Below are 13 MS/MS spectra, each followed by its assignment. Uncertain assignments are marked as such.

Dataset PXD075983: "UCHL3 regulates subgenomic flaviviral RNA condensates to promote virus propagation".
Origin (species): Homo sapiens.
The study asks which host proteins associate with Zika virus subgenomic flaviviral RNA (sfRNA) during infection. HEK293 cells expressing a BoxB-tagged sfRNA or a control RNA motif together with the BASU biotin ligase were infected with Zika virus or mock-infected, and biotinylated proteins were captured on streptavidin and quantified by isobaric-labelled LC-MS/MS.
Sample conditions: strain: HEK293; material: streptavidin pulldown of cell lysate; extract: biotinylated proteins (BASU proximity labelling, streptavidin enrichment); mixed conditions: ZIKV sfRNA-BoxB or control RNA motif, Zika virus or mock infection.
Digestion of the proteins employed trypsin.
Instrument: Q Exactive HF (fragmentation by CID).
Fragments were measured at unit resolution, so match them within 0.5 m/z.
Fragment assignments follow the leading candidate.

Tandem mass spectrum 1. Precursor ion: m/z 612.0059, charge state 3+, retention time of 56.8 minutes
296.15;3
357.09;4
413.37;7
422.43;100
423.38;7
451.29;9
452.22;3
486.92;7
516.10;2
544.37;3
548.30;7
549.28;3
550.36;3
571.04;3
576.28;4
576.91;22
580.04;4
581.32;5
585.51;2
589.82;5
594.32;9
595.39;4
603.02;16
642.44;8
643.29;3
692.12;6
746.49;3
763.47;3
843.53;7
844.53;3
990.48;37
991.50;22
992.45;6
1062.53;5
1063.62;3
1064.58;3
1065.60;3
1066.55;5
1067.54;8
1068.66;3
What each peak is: 422.43 b6-H2O++ or y5++; 990.48 b7; 991.50 b7 isotope; 451.29 y1; 642.44 b4-H2O; 548.30 y2; 843.53 y5; 844.53 y5 isotope; 746.49 y4; 452.22 y1 isotope; 544.37 b8++; 549.28 y2 isotope
Leading candidate: [+304.2071]-GNSPNSEPPTPK[+304.2071] isolated at M+1
Conf.: 90%
Residues the ladder does not order: G1-E7, P9-T10

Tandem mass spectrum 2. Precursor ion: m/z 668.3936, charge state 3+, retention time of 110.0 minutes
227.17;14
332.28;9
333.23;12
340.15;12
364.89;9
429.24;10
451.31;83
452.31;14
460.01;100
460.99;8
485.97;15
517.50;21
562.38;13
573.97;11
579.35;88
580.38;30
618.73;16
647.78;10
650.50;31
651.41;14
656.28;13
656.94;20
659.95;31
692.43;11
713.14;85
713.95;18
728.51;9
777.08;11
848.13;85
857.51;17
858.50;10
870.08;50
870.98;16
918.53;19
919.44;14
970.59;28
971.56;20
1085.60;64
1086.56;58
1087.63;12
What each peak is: 460.01 y5++; 579.35 y2; 713.14 b10++; 451.31 y1; 1085.60 b7; 580.38 y2 isotope; 970.59 b6; 517.50 y6++; 971.56 b6 isotope; 918.53 y5; 857.51 b5; 485.97 b6++; 452.31 y1 isotope; 919.44 y5 isotope; 656.28 b9++; 562.38 y2-NH3; 692.43 y3; 573.97 y7++; 777.08 b11++; 858.50 b5 isotope; 429.24 b5++; 364.89 b4++; 728.51 b4
Leading candidate: [+304.2071]-PLNVEIDPEIQK[+304.2071]
Conf.: 75%
Next best: [+304.2071]-PLNVELDPEIQK[+304.2071], 20%

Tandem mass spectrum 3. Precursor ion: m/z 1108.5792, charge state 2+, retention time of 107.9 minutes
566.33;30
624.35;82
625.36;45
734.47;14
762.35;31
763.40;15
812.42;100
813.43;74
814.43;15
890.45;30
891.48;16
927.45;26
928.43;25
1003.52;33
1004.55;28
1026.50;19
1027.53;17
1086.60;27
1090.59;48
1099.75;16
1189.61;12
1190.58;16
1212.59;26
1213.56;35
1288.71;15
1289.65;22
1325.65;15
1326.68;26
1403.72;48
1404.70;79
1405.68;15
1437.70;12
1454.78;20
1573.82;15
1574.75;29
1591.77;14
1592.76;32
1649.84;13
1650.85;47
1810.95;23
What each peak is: 812.42 y8; 624.35 y6; 1403.72 b9; 1003.52 b6; 762.35 b4; 890.45 b5; 566.33 b2; 1574.75 b11-NH3; 1212.59 y11; 927.45 y9; 1026.50 y10; 891.48 b5 isotope; 1573.82 b11-H2O; 763.40 b4 isotope; 1325.65 y12; 1288.71 b8; 734.47 a4; 1591.77 b11; 1649.84 y15; 1189.61 b7
Leading candidate: [+304.2071]-TC[+57.0215]PVQLWVDSTPPPGTR isolated at M+1
Conf.: 98%
Residues the ladder does not order: T1-C2, P3-V4, S10-T11, P12-R17

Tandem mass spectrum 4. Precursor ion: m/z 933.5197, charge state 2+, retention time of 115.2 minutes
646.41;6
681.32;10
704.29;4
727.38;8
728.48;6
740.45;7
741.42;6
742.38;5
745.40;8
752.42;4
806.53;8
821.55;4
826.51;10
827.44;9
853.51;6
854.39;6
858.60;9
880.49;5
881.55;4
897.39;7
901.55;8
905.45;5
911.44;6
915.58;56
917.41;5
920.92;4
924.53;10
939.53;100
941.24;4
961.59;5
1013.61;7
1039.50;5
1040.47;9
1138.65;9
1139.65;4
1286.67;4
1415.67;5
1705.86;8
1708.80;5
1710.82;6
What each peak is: 826.51 y4; 1138.65 b8; 727.38 y3; 740.45 b4; 853.51 b5; 1039.50 b7; 752.42 y10++; 1139.65 b8 isotope
Leading candidate: [+304.2071]-GTNYLADVFEK[+304.2071] isolated at M+1
Conf.: 80%

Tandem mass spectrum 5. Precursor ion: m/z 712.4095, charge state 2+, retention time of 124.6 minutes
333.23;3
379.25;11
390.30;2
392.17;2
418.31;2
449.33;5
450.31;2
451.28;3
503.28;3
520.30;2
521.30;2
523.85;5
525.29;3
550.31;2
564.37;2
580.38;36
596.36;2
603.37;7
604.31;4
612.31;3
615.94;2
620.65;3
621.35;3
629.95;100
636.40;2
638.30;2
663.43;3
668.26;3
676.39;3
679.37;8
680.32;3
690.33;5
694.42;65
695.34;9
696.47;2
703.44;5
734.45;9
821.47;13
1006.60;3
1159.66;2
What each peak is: 821.47 b6; 734.45 b5; 603.37 y5; 690.33 y6; 703.44 precursor-H2O++; 604.31 y5 isotope; 663.43 b4; 550.31 b3; 1159.66 b9
Leading candidate: [+304.2071]-TSGLASPQLVF
Conf.: 90%
Mass error: +0.1 ppm
Residues the ladder does not order: T1-G3, P7-L9, V10-F11

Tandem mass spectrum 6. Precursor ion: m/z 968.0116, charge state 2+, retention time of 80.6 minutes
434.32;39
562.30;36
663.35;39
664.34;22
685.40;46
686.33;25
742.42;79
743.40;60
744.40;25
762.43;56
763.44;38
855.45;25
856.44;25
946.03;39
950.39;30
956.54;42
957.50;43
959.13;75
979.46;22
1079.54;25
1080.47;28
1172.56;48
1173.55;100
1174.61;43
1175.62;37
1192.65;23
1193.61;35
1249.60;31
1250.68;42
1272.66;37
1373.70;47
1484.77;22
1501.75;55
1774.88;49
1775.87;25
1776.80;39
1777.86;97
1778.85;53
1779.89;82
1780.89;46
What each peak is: 742.42 y8; 762.43 b4; 1172.56 y12; 685.40 y7; 956.54 y10; 663.35 b3; 434.32 b1; 562.30 b2; 1249.60 b9; 950.39 a6; 686.33 y7 isotope; 1079.54 b7; 855.45 y9; 1192.65 b8; 664.34 b3 isotope
Leading candidate: [+304.2071]-EQTVSETLGPGGEAVR isolated at M+1
Conf.: 99%
Residues the ladder does not order: S5-E6, P10-R16

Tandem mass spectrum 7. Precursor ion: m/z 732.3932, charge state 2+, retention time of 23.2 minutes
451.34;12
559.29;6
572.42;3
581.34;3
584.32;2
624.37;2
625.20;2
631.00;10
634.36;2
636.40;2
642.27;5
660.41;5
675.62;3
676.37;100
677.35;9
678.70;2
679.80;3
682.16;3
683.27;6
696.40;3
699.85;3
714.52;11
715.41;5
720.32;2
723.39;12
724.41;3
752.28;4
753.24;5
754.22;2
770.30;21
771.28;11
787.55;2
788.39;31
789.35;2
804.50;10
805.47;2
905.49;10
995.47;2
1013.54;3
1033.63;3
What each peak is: 676.37 y3; 788.39 b7; 770.30 b7-H2O; 723.39 precursor-H2O++; 451.34 y1; 771.28 b7-H2O isotope; 905.49 y5; 804.50 y4; 677.35 y3 isotope; 559.29 b5; 660.41 b6; 642.27 b6-H2O; 581.34 y7++; 1033.63 y6; 1013.54 b9; 787.55 y4-NH3; 789.35 b7 isotope; 805.47 y4 isotope; 995.47 b9-H2O
Leading candidate: SSQQQTQPQK[+304.2071]
Conf.: 99%
Mass error: +1.2 ppm
Residues the ladder does not order: S1-Q3, P8-Q9

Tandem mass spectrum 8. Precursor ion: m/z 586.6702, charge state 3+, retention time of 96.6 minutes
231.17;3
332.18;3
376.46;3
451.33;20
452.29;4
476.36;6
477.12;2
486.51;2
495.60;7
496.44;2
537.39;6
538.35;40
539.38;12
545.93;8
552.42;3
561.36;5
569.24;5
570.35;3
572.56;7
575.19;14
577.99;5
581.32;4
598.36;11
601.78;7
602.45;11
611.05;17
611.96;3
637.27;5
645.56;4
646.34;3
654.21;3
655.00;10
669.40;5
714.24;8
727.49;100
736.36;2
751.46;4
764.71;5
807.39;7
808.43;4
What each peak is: 538.35 y2; 451.33 y1; 611.05 b12++; 539.38 y2 isotope; 714.24 y11++; 807.39 b8; 561.36 b11++; 751.46 y4; 452.29 y1 isotope; 808.43 b8 isotope; 332.18 b3; 231.17 b2; 736.36 b7
Leading candidate: TETPPPLASLNVSK[+304.2071]
Conf.: 99%
Mass error: -0.4 ppm
Residues the ladder does not order: T1-E2, P4-L7, S9-L10

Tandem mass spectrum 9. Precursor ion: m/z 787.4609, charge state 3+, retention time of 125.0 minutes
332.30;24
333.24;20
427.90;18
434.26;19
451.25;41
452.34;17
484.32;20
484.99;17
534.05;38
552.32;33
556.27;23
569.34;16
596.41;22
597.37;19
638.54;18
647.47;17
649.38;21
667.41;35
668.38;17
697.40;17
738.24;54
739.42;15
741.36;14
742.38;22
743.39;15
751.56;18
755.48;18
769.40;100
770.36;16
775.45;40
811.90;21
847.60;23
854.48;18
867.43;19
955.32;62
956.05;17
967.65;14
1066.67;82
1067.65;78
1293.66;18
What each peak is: 1066.67 b7; 955.32 b15++; 738.24 y4 or b11-H2O++; 451.25 y1; 534.05 b7++ or y7++; 667.41 y3; 552.32 y2; 811.90 b12++; 649.38 y3-H2O; 484.32 b6++; 867.43 y5; 427.90 b5++; 1293.66 y9; 854.48 b5; 668.38 y3 isotope; 647.47 y9++; 452.34 y1 isotope; 967.65 b6; 741.36 b4
Leading candidate: [+304.2071]-EPPIIIVPESLEADTK[+304.2071] isolated at M+1
Conf.: 99%
Residues the ladder does not order: E1-I4, P8-L11

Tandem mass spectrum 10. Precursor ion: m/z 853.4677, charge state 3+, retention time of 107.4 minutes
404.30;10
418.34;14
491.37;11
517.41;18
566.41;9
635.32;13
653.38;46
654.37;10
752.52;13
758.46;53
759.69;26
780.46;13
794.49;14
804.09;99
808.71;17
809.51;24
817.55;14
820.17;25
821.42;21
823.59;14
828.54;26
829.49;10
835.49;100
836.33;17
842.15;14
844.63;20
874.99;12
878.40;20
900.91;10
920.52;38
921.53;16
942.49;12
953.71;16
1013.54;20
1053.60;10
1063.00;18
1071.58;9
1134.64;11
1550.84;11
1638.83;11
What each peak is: 758.46 b5; 653.38 y6; 920.52 y9; 820.17 b14++; 921.53 y9 isotope; 953.71 b17++; 823.59 y8; 752.52 y7; 635.32 y6-H2O; 942.49 b7; 1638.83 b14; 491.37 b2; 1550.84 b13-NH3; 654.37 y6 isotope; 900.91 y18++; 404.30 b1
Leading candidate: [+304.2071]-VSPGLPSPNLEN[+0.9840]GAPAVGPVQPR
Conf.: 65%
Next best: [+304.2071]-VSPGLPSPN[+0.9840]LENGAPAVGPVQPR, 15%

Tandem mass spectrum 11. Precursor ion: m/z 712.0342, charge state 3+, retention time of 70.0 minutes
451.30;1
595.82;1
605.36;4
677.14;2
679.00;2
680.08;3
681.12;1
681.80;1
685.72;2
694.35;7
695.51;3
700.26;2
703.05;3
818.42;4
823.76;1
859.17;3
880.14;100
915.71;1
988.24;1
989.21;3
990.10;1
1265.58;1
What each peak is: 818.42 a6; 680.08 y12++; 859.17 b14++
Leading candidate: [+304.2071]-AAQEAASQEQAQQALER isolated at M+1
Conf.: 60%

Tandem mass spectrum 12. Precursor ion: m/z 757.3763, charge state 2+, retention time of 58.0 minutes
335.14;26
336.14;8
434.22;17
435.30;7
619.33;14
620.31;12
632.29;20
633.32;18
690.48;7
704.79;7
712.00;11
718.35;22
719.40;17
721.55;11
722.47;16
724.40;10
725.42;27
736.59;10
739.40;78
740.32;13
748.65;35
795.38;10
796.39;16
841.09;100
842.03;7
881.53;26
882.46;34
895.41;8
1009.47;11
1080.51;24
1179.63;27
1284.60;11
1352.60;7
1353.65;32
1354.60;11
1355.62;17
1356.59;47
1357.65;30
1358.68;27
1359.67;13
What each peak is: 335.14 y2; 881.53 b5; 718.35 b4; 632.29 y5; 434.22 b1; 619.33 b3; 795.38 y6; 690.48 a4
Leading candidate: [+304.2071]-EANVYPAEC[+57.0215]R isolated at M+1
Conf.: 80%
Next best: [+304.2071]-EAN[+0.9840]VYPAEC[+57.0215]R, 20%

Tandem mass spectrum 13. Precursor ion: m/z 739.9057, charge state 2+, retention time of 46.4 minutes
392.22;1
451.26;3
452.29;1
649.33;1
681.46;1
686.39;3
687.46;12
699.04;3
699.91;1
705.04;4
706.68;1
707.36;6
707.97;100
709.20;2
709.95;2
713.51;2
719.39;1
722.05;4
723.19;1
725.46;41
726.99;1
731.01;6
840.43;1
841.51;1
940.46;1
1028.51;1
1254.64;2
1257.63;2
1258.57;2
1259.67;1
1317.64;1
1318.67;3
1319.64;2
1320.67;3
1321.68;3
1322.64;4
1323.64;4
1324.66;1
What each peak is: 451.26 y1
Leading candidate: [+304.2071]-SM[+15.9949]VC[+57.0215]TQK[+304.2071] isolated at M+1
Conf.: 35%